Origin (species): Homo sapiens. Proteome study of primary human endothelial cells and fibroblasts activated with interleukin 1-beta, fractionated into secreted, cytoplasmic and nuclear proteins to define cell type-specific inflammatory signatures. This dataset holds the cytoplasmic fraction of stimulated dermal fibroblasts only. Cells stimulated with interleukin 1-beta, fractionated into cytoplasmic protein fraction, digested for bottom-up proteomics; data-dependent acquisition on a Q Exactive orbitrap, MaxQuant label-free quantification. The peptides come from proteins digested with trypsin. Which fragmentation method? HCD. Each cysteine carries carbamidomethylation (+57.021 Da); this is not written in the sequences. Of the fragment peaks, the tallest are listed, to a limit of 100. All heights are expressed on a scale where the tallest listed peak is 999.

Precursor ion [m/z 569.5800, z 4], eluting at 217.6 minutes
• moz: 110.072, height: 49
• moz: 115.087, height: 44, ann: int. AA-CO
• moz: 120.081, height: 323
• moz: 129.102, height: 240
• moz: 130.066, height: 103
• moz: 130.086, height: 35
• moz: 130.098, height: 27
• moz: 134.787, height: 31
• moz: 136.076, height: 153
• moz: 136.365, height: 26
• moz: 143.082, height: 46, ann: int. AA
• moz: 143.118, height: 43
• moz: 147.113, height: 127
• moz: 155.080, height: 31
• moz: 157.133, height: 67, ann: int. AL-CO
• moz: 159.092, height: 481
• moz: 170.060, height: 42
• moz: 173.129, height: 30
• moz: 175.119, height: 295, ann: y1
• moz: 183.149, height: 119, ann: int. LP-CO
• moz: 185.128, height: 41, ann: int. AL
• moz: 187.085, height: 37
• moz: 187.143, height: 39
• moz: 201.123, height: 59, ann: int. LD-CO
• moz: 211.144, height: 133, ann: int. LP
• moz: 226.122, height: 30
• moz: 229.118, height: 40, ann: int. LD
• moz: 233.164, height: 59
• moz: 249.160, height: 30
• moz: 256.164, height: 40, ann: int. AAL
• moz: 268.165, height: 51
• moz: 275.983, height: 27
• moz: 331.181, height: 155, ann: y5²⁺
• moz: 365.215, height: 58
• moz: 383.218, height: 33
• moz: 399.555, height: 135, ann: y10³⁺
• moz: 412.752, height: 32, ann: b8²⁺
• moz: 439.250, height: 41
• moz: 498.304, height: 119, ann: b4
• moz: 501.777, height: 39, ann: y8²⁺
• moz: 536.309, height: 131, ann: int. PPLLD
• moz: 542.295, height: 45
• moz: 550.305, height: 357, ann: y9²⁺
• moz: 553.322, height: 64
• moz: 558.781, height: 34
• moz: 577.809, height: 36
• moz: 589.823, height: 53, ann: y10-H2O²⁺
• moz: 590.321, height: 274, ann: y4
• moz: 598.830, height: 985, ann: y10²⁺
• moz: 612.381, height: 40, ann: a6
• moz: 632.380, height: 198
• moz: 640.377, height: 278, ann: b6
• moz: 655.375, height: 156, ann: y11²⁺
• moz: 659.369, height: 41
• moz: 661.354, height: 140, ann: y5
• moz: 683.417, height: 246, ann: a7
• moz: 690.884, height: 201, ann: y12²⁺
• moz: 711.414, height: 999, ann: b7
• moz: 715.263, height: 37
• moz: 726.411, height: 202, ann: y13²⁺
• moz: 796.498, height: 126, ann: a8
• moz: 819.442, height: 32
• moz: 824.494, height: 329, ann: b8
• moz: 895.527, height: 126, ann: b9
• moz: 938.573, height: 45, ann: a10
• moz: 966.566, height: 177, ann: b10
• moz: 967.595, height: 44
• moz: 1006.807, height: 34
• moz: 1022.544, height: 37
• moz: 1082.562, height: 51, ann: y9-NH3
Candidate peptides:
1. LRLDAAALAALPPLLDAVCRR - 99%
Elemental formula: C100H175N31O27S | Theoretical neutral mass: 2274.2994 Da | Mass error: -3.8 ppm | Intensity explained: 70% | Protein: Cardiotrophin-1 (CTF1, Q16619) | Species: Homo sapiens | Observed mass: 2274.291 Da | Residues whose order the peaks leave open: L1-D4, L14-D16, V18-R20